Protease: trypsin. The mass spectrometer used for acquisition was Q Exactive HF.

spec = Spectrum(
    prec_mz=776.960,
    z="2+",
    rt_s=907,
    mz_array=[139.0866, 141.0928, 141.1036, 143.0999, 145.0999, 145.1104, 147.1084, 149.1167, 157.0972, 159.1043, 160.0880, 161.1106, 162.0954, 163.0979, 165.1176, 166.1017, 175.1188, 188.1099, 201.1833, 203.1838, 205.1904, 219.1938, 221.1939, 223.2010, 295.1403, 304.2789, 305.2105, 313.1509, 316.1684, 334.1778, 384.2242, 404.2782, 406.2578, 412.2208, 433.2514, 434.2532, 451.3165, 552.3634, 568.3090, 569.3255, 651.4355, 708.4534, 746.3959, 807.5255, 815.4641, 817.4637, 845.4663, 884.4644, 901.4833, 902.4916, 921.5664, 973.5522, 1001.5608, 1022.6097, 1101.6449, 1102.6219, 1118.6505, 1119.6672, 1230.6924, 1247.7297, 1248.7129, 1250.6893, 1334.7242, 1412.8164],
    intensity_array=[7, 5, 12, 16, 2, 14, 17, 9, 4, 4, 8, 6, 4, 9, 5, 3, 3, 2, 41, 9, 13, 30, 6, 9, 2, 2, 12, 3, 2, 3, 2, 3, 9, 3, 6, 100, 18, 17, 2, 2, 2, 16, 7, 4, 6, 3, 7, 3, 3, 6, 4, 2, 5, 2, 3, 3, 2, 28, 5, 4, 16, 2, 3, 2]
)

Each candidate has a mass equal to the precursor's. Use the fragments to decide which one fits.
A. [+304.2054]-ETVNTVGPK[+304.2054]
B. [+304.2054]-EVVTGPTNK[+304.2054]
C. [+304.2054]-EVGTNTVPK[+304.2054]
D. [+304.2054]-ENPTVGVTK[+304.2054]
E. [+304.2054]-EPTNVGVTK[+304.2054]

Answer: E

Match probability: 99%
Annotated peaks: int. VG at 157.0972, int. PTN-H2O at 295.1403, intact tag at 305.2105, int. PTN at 313.1509, a1 at 406.2578, int. PTNV at 412.2208, b1 at 434.2532, y1 at 451.3165, y2 at 552.3634, int. PTNVGV at 568.3090, y3 at 651.4355, y4 at 708.4534, b4 at 746.3959, y5 at 807.5255, b5 at 845.4663, b6-H2O at 884.4644, b6 at 902.4916, y6 at 921.5664, b7 at 1001.5608, y7 at 1022.6097, y8-H2O at 1101.6449, b8 at 1102.6219, y8 at 1119.6672